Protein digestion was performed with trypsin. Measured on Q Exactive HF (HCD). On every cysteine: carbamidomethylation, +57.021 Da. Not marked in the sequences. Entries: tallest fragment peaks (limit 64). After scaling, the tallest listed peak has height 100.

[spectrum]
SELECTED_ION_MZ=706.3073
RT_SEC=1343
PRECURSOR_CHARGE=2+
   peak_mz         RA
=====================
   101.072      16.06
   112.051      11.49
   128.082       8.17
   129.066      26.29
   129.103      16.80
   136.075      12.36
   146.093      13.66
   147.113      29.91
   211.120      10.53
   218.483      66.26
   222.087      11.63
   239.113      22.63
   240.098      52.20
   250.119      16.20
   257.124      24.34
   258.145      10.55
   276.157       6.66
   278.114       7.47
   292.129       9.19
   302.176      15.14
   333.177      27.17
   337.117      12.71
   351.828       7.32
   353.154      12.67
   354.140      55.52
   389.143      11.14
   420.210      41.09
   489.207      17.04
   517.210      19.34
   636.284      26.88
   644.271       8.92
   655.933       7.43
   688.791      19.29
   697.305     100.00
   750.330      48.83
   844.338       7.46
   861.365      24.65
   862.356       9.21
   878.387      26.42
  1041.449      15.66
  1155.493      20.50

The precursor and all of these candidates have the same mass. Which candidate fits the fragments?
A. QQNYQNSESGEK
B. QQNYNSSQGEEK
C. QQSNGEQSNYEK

Option: A; peptide: QQNYQNSESGEK. In terms of matched b and y ions, the counts are 10 for A, 6 for B and 5 for C.

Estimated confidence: very high
Identified fragments: 101.072 is a_1; 129.103 is y_1-H2O; 136.075 is immonium Y; 147.113 is y_1; 239.113 is b_2-H2O; 240.098 is b_2-NH3; 250.119 is internal NY-CO; 257.124 is b_2; 258.145 is y_2-H2O; 276.157 is y_2; 278.114 is internal NY; 292.129 is internal YQ; 333.177 is y_3; 353.154 is b_3-H2O; 354.140 is b_3-NH3; 420.210 is y_4; 517.210 is b_4-NH3; 636.284 is y_6; 697.305 is p-H2O++; 750.330 is y_7; 861.365 is y_8-NH3; 878.387 is y_8; 1041.449 is y_9; 1155.493 is y_10